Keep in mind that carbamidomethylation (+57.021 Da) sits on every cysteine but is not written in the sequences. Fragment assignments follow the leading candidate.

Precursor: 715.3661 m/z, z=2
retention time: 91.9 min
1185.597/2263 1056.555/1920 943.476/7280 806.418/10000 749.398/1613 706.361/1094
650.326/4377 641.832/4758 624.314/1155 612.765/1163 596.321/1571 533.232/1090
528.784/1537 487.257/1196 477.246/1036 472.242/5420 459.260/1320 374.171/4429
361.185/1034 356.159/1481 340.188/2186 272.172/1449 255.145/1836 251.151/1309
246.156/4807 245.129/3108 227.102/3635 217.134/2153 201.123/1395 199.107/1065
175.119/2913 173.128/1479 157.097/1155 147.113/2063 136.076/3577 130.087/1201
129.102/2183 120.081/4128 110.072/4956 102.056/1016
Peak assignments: 175.12 is y1, 272.17 is y2, 650.33 is y6, 749.40 is y7, 806.42 is y8, 943.48 is y9, 472.24 is y9²⁺, 1056.56 is y10, 528.78 is y10²⁺, 1185.60 is y11, 641.83 is y12²⁺, 245.13 is b2, 374.17 is b3, 487.26 is b4, 624.31 is b5, 255.15 is y2-NH3, 356.16 is b3-H2O, 217.13 is a2, 459.26 is a4, 596.32 is a5, 706.36 is prec-H2O²⁺, 129.10 is internal GV-CO, 157.10 is internal GV, 199.11 is internal PE-CO, 227.10 is internal PE, 251.15 is internal LH, 340.19 is internal PEL, 477.25 is internal PELH, 102.06 is imm(E), 110.07 is imm(H), 120.08 is imm(F), 136.08 is imm(Y)
Proposed peptides:
1) FPELHGVGAYSPR 0.99
Modified residues: none
Formula: C66H96N18O18
Monoisotopic mass: 1428.7150 Da
Precursor mass error: +1.9 ppm
Matched intensity: 86%
Bond coverage: 9 of 12
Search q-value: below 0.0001
Protein: Beta-hexosaminidase A (hex-1, Q22492)
Organism: Caenorhabditis elegans
Residues the ladder does not order: G8-S11

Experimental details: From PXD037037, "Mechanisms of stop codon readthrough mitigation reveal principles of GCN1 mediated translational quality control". Species listed for the study: Caenorhabditis elegans and Homo sapiens. The digest was prepared with trypsin. Instrument: Q Exactive HF; fragmentation: HCD.